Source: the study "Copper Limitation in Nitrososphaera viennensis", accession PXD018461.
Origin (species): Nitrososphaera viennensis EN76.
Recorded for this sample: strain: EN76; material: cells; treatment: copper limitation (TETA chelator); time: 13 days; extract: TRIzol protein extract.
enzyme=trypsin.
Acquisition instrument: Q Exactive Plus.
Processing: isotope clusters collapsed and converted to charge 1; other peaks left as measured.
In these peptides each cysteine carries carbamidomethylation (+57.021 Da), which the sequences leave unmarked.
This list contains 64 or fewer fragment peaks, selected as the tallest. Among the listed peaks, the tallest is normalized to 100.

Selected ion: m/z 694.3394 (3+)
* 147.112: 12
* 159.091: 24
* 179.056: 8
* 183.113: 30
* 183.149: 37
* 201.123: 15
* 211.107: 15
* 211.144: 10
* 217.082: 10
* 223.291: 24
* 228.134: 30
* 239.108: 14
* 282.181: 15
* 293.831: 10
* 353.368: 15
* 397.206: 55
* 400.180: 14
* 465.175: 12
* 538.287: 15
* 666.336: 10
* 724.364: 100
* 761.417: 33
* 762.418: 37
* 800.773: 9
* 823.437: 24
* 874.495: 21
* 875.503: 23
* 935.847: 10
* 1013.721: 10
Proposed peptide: LNPIADWTSEMVWDYIK
Assignment confidence: probable, 90%
PTMs: none
Formula: C97H141N21O28S
Theoretical neutral mass: 2079.9976 Da
Precursor mass error: -0.6 ppm
Intensity explained: 47%
Observed mass: 2079.996 Da
Residues whose order the peaks leave open: L1-N2, P3-M11, D14-I16
Fragment annotation:
147.112  y1
538.287  y4
724.364  y5
823.437  y6
228.134  b2
211.107  b2-NH3
282.181  int. PIA
397.206  int. PIAD
465.175  int. WDY
159.091  imm(W)